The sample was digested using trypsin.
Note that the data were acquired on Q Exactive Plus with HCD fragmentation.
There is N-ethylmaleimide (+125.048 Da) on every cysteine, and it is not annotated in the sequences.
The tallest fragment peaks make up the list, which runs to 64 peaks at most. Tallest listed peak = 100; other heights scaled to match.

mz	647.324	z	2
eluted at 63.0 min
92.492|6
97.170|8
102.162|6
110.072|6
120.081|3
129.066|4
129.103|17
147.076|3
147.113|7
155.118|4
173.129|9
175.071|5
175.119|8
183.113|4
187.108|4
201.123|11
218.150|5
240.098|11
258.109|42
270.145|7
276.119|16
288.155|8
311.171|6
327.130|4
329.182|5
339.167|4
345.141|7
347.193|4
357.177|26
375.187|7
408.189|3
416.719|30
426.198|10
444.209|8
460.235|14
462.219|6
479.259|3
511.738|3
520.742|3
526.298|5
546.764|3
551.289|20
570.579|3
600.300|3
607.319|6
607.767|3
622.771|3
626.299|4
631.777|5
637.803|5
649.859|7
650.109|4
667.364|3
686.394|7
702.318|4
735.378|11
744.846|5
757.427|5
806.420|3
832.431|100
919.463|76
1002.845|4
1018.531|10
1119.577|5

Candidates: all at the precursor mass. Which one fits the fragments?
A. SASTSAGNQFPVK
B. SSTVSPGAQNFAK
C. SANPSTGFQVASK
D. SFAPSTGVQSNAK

B
For the b and y ions, the match counts are 1 for A, 15 for B, 1 for C and 2 for D.

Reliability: almost certain
Interpreted peaks:
mz,ion
147.113,y1
218.150,y2
479.259,y4
607.319,y5
735.378,y7
832.431,y8
416.719,y8^2
919.463,y9
460.235,y9^2
1018.531,y10
1119.577,y11
175.071,b2
276.119,b3
375.187,b4
462.219,b5
129.103,y1-H2O
201.123,y2-NH3
551.289,y11-H2O^2
258.109,b3-H2O
357.177,b4-H2O
444.209,b5-H2O
147.076,a2
347.193,a4
129.066,internal-GA
187.108,internal-VS
270.145,internal-STV-H2O
288.155,internal-STV
120.081,immonium F